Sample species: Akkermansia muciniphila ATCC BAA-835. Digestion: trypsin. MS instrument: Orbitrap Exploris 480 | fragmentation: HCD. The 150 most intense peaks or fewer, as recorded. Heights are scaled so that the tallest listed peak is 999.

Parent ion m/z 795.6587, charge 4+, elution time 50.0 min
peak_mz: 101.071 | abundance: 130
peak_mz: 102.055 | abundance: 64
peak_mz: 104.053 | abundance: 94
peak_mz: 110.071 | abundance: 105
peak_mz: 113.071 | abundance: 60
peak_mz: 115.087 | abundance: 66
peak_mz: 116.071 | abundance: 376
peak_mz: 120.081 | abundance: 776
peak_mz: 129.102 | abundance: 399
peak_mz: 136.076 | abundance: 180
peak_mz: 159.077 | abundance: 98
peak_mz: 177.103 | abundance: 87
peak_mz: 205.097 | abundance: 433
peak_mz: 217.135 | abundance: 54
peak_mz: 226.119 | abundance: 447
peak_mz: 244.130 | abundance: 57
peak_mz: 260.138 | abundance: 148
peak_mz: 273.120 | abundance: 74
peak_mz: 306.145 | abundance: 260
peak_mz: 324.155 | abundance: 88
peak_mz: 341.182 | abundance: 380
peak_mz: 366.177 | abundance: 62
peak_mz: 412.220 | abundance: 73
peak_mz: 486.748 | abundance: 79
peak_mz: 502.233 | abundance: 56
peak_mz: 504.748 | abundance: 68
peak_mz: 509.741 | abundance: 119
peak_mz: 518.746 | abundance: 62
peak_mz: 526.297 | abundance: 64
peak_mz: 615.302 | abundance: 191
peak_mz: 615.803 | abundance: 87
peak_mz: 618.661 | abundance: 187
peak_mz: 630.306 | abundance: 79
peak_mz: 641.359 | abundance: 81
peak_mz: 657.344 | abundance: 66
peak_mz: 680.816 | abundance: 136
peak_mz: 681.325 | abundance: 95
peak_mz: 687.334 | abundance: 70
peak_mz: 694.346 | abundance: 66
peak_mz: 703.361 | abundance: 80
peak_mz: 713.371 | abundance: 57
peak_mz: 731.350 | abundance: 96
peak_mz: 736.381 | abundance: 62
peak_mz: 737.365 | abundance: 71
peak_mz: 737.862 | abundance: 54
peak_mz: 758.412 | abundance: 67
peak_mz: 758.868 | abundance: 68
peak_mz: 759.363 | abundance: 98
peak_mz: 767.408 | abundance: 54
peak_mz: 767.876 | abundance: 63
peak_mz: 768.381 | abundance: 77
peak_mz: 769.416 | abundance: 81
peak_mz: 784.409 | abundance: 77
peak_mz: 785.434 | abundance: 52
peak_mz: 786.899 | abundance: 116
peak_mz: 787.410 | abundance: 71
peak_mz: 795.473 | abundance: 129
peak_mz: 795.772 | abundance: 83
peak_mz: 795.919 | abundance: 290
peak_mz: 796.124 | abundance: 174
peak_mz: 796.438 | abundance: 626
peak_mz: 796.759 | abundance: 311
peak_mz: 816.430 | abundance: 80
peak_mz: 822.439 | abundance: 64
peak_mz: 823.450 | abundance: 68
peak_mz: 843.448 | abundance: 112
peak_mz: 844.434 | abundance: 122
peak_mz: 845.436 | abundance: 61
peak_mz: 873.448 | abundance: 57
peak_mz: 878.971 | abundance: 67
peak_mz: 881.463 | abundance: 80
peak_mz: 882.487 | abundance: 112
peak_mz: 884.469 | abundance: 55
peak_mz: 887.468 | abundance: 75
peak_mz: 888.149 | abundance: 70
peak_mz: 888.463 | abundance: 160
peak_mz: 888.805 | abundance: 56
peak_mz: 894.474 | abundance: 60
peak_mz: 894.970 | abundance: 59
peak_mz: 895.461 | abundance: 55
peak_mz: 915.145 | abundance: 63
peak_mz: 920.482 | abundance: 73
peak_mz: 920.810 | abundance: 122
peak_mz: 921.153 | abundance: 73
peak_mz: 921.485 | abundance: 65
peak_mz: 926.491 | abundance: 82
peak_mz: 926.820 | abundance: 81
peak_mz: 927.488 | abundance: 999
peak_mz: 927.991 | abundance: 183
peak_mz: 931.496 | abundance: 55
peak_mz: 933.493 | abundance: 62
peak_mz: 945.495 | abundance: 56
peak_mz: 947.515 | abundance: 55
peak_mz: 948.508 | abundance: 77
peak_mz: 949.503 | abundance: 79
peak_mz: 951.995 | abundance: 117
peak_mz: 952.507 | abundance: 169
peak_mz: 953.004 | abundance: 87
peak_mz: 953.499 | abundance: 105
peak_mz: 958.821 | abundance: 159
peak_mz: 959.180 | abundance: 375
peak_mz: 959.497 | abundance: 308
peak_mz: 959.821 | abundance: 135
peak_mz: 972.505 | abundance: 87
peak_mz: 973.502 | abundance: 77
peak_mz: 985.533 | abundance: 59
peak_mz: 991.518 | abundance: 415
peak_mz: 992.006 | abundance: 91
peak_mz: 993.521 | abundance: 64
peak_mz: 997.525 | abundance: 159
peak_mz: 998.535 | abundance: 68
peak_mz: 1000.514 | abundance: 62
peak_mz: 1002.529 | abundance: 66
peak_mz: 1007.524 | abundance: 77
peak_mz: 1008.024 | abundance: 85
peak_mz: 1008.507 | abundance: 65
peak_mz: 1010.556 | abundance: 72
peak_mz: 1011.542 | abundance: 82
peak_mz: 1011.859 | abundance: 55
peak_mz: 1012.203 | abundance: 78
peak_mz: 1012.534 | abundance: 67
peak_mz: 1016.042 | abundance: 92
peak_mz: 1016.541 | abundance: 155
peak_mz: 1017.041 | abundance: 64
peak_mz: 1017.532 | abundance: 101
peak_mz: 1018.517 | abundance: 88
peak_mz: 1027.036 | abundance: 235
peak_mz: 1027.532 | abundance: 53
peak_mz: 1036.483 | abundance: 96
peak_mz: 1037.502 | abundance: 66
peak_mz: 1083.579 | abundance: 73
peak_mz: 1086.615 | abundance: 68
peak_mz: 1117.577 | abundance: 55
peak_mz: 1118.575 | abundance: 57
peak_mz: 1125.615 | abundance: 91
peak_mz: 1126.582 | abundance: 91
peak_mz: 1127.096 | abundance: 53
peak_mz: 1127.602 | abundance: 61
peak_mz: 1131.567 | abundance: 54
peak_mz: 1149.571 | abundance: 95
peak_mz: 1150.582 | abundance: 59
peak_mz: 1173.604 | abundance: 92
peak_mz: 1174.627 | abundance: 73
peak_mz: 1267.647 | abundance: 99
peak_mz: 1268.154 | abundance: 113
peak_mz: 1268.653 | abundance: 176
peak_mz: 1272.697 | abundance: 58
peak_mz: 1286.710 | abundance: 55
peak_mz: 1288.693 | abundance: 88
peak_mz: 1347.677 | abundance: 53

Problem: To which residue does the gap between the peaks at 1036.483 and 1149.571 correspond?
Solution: The observed gap, 113.088, agrees with the residue mass of leucine or isoleucine (L/I), 113.084.

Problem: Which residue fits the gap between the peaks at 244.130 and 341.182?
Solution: Gap of 97.052 observed, consistent with residue mass 97.053 for proline (P).

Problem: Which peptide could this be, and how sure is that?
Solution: FGTPDSRQFIQGAEMILYKDLQKTAPQP
Confidence: 0.99

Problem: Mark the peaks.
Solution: 101.071 imm Q; 102.055 imm E; 104.053 imm M; 116.071 y1; 120.081 imm F; 136.076 imm Y; 177.103 a2; 205.097 b2; 226.119 y2-H2O; 244.130 y2; 306.145 b3; 324.155 y3-NH3; 341.182 y3; 412.220 y4; 509.741 b9-H2O++; 518.746 b9++; 630.306 b11-H2O++; 641.359 y6; 694.346 b13-H2O++; 731.350 internal PDSRQF; 758.868 b14-H2O++; 759.363 b14-NH3++; 767.876 b14++; 768.381 b14++ isotope; 769.416 y7; 823.450 y14++; 878.971 y15-H2O++; 882.487 y8; 888.149 y23+++; 926.491 y24+++; 926.820 y24+++ isotope; 951.995 y17++; 958.821 y25+++; 997.525 y9; 998.535 y9 isotope; 1007.524 y18-NH3++; 1008.024 y18-NH3++ isotope; 1011.542 y27+++; 1016.042 y18++; 1016.541 y18++ isotope; 1017.041 y18++ 2nd isotope; 1036.483 b9; 1125.615 y10; 1131.567 b10-H2O; 1149.571 b10; 1150.582 b10 isotope; 1288.693 y11

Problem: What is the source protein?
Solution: Glycosyltransferase RgtA/B/C/D-like domain-containing protein (Amuc_0313, B2UMU9), residues 598 to 625.

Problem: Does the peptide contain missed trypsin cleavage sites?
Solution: 3, after R7, K19 and K23.

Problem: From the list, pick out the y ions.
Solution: y1, y2, y3, y4, y6, y7, y8, y9, y10, y11, y14, y17, y18, y23, y24, y25 and y27.